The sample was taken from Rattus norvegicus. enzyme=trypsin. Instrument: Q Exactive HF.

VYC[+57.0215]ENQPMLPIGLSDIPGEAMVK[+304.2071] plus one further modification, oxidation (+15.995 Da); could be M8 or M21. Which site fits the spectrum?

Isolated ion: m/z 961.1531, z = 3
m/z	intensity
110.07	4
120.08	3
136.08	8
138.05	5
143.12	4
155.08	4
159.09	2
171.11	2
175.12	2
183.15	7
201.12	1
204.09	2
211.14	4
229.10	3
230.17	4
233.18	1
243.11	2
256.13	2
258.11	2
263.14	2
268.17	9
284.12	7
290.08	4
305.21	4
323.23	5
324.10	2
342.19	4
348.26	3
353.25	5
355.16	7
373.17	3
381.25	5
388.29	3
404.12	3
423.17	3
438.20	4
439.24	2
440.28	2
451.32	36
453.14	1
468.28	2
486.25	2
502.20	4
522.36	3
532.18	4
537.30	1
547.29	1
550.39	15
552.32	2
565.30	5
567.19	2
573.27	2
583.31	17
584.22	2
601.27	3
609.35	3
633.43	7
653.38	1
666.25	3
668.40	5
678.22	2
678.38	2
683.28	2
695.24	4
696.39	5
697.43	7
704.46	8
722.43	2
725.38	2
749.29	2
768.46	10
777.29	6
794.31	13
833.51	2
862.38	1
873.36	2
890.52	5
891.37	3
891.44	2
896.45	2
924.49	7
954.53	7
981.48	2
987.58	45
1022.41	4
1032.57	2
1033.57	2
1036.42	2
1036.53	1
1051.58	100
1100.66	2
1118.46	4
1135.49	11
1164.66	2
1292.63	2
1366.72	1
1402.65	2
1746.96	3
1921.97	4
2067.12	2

M21, not M8, is consistent with y4 at 768.46, y7 at 1051.58 and b9 at 1135.49. The modification sits at M21, so the peptide is VYC[+57.0215]ENQPMLPIGLSDIPGEAM[+15.9949]VK[+304.2071].

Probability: 0.99
Fragment ions: 136.08 = immonium Y, 143.12 = int(IG-CO), 155.08 = int(PG), 171.11 = int(IG), 183.15 = int(LP-CO), 201.12 = int(LS), 211.14 = int(LP), 229.10 = int(PM), 243.11 = int(NQ), 258.11 = int(GEA), 263.14 = b2, 268.17 = int(PIG), 284.12 = int(PGE), 290.08 = int(C[+57.0215]E), 305.21 = tag ion, 324.10 = int(YC[+57.0215]), 342.19 = int(PML), 355.16 = int(PGEA), 373.17 = int(GLSD), 381.25 = int(LPIG), 404.12 = int(C[+57.0215]EN), 423.17 = b3, 439.24 = int(PMLP), 451.32 = y1, 453.14 = int(YC[+57.0215]E), 468.28 = int(PIGLS), 502.20 = int(PGEAM[+15.9949]), 532.18 = int(C[+57.0215]ENQ), 550.39 = y2, 552.32 = int(PMLPI), 567.19 = int(YC[+57.0215]EN), 583.31 = int(PIGLSD), 601.27 = int(PGEAM[+15.9949]V), 609.35 = int(PMLPIG), 633.43 = y3-CH4SO, 666.25 = b5, 697.43 = y3, 704.46 = y4-CH4SO, 768.46 = y4, 777.29 = b6-NH3, 794.31 = b6, 833.51 = y5-CH4SO, 873.36 = b7-H2O, 890.52 = y6-CH4SO, 891.37 = b7, 954.53 = y6, 987.58 = y7-CH4SO, 1022.41 = b8, 1033.57 = y7-H2O, 1051.58 = y7, 1100.66 = y8-CH4SO, 1118.46 = b9-NH3, 1135.49 = b9, 1164.66 = y8, 1366.72 = y10, 1402.65 = b12, 1746.96 = y14